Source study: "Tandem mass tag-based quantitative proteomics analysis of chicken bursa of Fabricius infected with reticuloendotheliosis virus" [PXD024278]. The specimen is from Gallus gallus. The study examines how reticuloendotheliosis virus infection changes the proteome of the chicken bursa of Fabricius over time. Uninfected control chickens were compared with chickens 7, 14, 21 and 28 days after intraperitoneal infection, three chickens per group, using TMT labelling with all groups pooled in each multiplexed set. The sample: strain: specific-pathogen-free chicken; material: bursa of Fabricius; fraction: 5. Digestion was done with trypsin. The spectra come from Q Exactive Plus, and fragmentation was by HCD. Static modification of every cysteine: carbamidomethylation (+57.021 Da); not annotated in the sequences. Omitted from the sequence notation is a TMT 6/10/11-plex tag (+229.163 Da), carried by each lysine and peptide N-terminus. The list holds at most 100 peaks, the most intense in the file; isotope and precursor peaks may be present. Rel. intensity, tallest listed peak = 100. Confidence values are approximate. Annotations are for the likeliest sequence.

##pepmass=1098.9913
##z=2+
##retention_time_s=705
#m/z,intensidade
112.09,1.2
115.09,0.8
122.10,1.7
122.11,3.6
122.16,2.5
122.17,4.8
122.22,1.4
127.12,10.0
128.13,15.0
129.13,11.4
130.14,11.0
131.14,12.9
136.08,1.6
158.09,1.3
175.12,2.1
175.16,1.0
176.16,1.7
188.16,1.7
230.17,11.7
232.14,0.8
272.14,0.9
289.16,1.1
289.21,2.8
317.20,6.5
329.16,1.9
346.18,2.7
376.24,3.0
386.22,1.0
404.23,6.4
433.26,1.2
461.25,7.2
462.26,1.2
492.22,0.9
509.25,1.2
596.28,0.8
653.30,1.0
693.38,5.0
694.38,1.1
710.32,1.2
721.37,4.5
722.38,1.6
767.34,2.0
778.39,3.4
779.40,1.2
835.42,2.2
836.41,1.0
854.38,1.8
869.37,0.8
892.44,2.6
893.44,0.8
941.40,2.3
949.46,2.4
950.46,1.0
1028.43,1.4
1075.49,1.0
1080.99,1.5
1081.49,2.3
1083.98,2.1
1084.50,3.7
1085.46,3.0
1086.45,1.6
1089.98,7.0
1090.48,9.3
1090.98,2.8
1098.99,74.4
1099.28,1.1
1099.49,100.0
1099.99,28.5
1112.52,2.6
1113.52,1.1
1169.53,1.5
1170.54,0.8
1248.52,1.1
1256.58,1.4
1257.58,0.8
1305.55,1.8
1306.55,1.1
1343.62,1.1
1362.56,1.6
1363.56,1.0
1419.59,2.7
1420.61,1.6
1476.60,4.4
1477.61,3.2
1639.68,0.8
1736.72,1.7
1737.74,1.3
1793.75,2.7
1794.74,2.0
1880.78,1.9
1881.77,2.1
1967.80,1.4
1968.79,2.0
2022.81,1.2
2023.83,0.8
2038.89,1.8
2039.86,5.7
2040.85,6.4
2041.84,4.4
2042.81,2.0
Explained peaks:
112.09  imm(R-NH3)
127.12  reporter ion
128.13  reporter ion
129.13  reporter ion
130.14  reporter ion
131.14  reporter ion
136.08  imm(Y)
158.09  y1-NH3
175.12  y1
230.17  whole tag
232.14  y2
272.14  y3-NH3
289.16  y3
289.21  a1
317.20  b1
329.16  y4-NH3
346.18  y4
376.24  a2
386.22  b2-H2O
404.23  b2
433.26  a3
461.25  b3
462.26  b3 iso1
492.22  y5-NH3
509.25  y5
596.28  y6
653.30  y7
693.38  a5
694.38  a5 iso1
710.32  y8
721.37  b5
722.38  b5 iso1
767.34  y9
778.39  b6
779.40  b6 iso1
835.42  b7
854.38  y10
892.44  b8
893.44  b8 iso1
941.40  y11
949.46  b9
950.46  b9 iso1
1028.43  y12
1085.46  y13
1086.45  y13 iso1
1089.98  precursor-H2O^2
1090.48  precursor-H2O^2 iso1
1090.98  precursor-H2O^2 iso2
1098.99  precursor^2
1099.49  precursor^2 iso1
1099.99  precursor^2 iso2
1112.52  b10
1113.52  b10 iso1
1169.53  b11
1170.54  b11 iso1
1248.52  y14
1256.58  b12
1257.58  b12 iso1
1305.55  y15
1306.55  y15 iso1
1343.62  b13
1362.56  y16
1363.56  y16 iso1
1419.59  y17
1476.60  y18
1477.61  y18 iso1
1639.68  y19
1736.72  y20
1793.75  y21
1794.74  y21 iso1
1880.78  y22
Best hit: SSGPYGGGGYGSSSGGGSYGGGR (confidence 0.99)
Modifications: only the fixed ones; Formula: C88[13C]4H134N27[15N]O35; Theoretical neutral mass: 2195.9671 Da; Mass error: +0.4 ppm; Matched intensity: 87%; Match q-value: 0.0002; Source protein: RRM domain-containing protein (RCJMB04_6o1, Q5ZLB3); Taxon: Gallus gallus; Residues the ladder does not order: none